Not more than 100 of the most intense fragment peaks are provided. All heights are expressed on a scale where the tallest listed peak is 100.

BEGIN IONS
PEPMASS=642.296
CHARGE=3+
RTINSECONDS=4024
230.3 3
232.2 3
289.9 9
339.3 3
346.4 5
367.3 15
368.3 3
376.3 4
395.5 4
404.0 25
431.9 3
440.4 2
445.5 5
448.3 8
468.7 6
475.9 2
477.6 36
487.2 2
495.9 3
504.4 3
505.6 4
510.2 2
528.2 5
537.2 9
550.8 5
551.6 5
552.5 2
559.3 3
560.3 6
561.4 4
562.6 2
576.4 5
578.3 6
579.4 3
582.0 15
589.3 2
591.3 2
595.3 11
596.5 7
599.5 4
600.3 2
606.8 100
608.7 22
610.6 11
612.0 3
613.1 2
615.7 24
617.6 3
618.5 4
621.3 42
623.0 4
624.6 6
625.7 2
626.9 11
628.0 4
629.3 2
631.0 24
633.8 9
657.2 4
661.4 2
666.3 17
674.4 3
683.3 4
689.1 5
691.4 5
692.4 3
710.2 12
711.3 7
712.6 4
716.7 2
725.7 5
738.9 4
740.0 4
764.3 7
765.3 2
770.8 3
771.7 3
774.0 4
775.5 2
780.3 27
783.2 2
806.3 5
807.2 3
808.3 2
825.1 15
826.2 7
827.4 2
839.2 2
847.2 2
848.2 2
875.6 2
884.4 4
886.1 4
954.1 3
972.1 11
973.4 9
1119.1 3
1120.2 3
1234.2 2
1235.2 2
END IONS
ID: [TMT6plex]-HPNLDM[Oxidation]FDDFSEGR - 0.99
Modified residues: a TMT 6/10/11-plex tag on the N-terminus and oxidation on M6
Calculated mass: 1923.8624 Da
Bond coverage: 10 of 13
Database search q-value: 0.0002
From protein: Transcription factor GATA-4 (GATA4, P43694)
Protein positions: 202-215
Precursor neutral mass: 1923.866 Da
Residues the ladder does not order: P2-N3, S11-E12, G13-R14
Fragment ions:
b6^2+ 477.6
y13^2+ 780.3
b5^2+ or y7-H2O^2+ 404.0
b8^2+ or y10-H2O^2+ 608.7
y7 825.1
b1 367.3
y6 710.2
y5 595.3
b3^2+ 289.9
y4 448.3
y7 iso1 826.2
y6 iso1 711.3
b3 578.3
b5 806.3
b4 691.4
b5 iso1 807.2
y2 232.2
b1 iso1 368.3
b3 iso1 579.4

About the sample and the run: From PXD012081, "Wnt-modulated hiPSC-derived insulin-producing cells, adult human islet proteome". Sample from Homo sapiens. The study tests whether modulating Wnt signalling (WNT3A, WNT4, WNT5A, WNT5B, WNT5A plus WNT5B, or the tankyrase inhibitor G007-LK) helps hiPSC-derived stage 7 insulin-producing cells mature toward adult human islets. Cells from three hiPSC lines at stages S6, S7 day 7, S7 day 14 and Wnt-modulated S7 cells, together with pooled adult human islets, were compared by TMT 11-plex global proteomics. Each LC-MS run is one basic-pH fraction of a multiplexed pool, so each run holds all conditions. The peptides come from proteins digested with trypsin. Spectra were acquired by CID fragmentation; the instrument was Orbitrap Fusion. MS2 resolution: low (0.5 m/z tolerance).